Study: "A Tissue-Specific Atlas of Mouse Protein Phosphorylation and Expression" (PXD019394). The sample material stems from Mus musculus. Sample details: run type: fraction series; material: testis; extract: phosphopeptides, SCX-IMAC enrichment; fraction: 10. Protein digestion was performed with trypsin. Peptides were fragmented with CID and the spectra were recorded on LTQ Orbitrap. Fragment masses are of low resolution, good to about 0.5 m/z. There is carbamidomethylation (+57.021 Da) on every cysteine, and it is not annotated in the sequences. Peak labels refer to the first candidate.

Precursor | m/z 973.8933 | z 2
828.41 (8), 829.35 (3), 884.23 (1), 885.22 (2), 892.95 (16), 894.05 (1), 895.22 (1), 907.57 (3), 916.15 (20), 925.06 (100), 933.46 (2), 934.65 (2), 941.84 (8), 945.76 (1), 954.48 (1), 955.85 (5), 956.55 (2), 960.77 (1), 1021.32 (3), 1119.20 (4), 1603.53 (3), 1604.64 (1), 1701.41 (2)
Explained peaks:
1119.20	y9
828.41	b7
885.22	b8 +G
1701.41	b14
1021.32	y9-H3PO4
954.48	b9-H3PO4
1603.53	b14-H3PO4
925.06	precursor-H3PO4++
829.35	b7 isotope
1604.64	b14-H3PO4 isotope
Best hit: RVIENTDGS[+79.9663]EEEM[+15.9949]DAR (confidence 90%)
Molecular formula: C72H120N23O36PS
Theoretical neutral mass: 1945.7725 Da
Mass error: -0.2 ppm
Backbone bonds with an ion: 3 of 15
Protein's organism: Mus musculus
Observed mass: 1945.772 Da
Order taken from the database: R1-D7, S9-D14, A15-R16